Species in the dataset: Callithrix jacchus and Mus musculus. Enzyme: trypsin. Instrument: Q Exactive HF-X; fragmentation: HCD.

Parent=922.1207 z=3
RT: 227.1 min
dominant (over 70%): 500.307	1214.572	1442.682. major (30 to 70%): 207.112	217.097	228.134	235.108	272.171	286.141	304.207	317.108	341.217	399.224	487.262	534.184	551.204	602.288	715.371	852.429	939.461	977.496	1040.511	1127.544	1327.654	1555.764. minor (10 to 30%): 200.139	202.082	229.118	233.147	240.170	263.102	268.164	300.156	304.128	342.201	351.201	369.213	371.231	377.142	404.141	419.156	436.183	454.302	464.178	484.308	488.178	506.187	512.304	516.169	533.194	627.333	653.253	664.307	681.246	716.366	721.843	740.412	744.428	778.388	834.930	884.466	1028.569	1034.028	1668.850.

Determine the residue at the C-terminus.
The residue is arginine (R).

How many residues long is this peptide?
Peptide length = 25 residues.

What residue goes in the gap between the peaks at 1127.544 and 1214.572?
Gap 87.028: serine (S), residue mass 87.032.

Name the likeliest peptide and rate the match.
FSSNDFLGEVLIDLSSTSHLDNTPR (confident, 99%)

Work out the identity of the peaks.
272.171 [y2] | 487.262 [y4] | 602.288 [y5] | 715.371 [y6] | 852.429 [y7] | 939.461 [y8] | 1040.511 [y9] | 1127.544 [y10] | 1214.572 [y11] | 1327.654 [y12] | 1442.682 [y13] | 721.843 [y13++] | 1555.764 [y14] | 778.388 [y14++] | 1668.850 [y15] | 834.930 [y15++] | 884.466 [y16++] | 977.496 [y18++] | 1034.028 [y19++] | 235.108 [b2] | 436.183 [b4] | 551.204 [b5] | 217.097 [b2-H2O] | 304.128 [b3-H2O] | 419.156 [b4-NH3] | 533.194 [b5-H2O] | 534.184 [b5-NH3] | 681.246 [b6-NH3] | 207.112 [a2] | 202.082 [internal SN] | 229.118 [internal EV] | 263.102 [internal DF] | 286.141 [internal GEV] | 300.156 [internal LGE] | 317.108 [internal SND] | 342.201 [internal EVL] | 377.142 [internal NDF] | 399.224 [internal LGEV] | 404.141 [internal SSND] | 464.178 [internal SNDF]

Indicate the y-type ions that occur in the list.
y2, y4, y5, y6, y7, y8, y9, y10, y11, y12, y13, y14, y15, y16, y18 and y19.

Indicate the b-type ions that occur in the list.
b2, b4 and b5.

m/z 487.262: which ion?
That peak, m/z 487.262, is y4: the last 4 residues (NTPR), charge 1+.

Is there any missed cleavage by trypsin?
No.